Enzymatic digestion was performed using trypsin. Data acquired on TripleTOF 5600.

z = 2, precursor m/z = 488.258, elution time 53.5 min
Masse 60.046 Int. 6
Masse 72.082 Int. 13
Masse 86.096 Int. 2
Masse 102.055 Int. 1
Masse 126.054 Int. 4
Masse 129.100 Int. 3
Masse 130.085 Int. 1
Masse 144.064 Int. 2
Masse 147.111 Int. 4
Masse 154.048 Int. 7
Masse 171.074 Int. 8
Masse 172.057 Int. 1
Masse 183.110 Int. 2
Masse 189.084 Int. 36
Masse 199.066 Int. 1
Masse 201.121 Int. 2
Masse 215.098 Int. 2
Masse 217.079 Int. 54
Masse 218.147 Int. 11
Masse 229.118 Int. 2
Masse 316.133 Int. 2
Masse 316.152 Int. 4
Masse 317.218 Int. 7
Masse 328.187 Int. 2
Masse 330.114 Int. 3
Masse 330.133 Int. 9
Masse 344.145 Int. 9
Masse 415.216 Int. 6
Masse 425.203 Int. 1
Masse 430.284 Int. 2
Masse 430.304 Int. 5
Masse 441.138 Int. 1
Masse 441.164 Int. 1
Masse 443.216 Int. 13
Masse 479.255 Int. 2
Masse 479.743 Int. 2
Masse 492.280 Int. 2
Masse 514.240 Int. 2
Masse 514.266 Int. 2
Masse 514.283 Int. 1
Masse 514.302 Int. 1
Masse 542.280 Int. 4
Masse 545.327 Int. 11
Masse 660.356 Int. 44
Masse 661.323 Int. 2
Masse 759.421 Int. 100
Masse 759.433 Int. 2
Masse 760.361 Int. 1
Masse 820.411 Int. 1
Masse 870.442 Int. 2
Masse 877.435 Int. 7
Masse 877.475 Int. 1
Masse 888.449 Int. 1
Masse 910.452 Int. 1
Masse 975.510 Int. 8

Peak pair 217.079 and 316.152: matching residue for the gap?
The gap equals 99.073 and corresponds to valine (V), which has a residue mass of 99.068.

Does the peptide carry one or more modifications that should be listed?
No modifications to list.

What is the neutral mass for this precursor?
M = (m/z − 1.00728) × 2 = 974.501 Da.

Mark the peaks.
147.111 y1, 218.147 y2, 317.218 y3, 430.304 y4, 545.327 y5, 660.356 y6, 759.421 y7, 888.449 y8, 217.079 b2, 316.152 b3, 129.100 y1-H2O, 130.085 y1-NH3, 201.121 y2-NH3, 870.442 y8-H2O, 199.066 b2-H2O, 60.046 a1, 189.084 a2, 479.255 precursor-H2O^2, 479.743 precursor-NH3^2, 215.098 internal VD, 229.118 internal EV, 328.187 internal DLV, 330.133 internal VDD, 344.145 internal EVD, 443.216 internal VDDL, 72.082 imm. V, 86.096 imm. L/I, 102.055 imm. E

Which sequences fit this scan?
SEVDDLVAK - 0.99

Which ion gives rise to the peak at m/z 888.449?
The peak at m/z 888.449 is y8: the last 8 residues (EVDDLVAK), charge 1+.

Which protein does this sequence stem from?
Dehydratase, small subunit (Lreu_1745, A5VMB0, Limosilactobacillus reuteri), residues 3 to 11.

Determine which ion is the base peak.
The peak at m/z 759.421 comes from y7, that is, the last 7 residues (VDDLVAK), charge 1+.

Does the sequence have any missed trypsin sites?
It has none.